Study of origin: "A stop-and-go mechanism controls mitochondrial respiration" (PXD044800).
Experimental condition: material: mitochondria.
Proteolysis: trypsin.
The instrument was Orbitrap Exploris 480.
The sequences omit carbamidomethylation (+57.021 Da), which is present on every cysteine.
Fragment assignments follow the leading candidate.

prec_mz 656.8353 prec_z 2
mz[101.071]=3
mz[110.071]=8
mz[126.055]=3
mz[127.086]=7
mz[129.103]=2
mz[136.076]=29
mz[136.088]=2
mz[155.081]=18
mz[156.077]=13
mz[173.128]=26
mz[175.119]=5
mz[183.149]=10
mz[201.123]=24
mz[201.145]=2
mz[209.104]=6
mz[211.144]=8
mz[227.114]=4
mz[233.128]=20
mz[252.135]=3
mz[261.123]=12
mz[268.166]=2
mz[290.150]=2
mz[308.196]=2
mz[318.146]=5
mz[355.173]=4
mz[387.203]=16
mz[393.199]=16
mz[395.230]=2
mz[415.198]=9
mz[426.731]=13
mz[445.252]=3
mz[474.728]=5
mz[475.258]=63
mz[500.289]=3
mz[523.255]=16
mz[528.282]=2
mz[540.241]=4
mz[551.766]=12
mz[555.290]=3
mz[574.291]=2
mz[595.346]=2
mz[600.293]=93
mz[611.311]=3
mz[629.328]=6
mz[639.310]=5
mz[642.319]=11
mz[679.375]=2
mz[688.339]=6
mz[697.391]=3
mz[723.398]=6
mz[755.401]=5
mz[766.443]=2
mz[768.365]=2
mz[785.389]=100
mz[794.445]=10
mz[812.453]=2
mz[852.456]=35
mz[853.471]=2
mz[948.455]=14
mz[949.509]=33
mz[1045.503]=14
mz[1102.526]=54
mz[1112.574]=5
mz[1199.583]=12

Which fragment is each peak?
175.12	y1
445.25	y4
574.29	y5
688.34	y6
785.39	y7
393.20	y7++
948.46	y8
474.73	y8++
1045.50	y9
523.26	y9++
1102.53	y10
551.77	y10++
1199.58	y11
600.29	y11++
211.14	b2
268.17	b3
528.28	b5
768.37	y7-NH3
183.15	a2
500.29	a5
127.09	internal PG-CO
155.08	internal PG
233.13	internal PY-CO
252.14	internal PGP
261.12	internal PY
318.15	internal GPY
415.20	internal PGPY
540.24	internal PNEQA
101.07	Imm-Q
136.08	Imm-Y

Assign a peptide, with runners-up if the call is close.
IPGPYPNEQAAR - 99%

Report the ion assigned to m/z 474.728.
Peak m/z 474.728 -> y8++: the last 8 residues (YPNEQAAR), charge 2+.

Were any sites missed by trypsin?
Missed sites: 0.

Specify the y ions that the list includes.
y1, y4, y5, y6, y7, y8, y9, y10 and y11.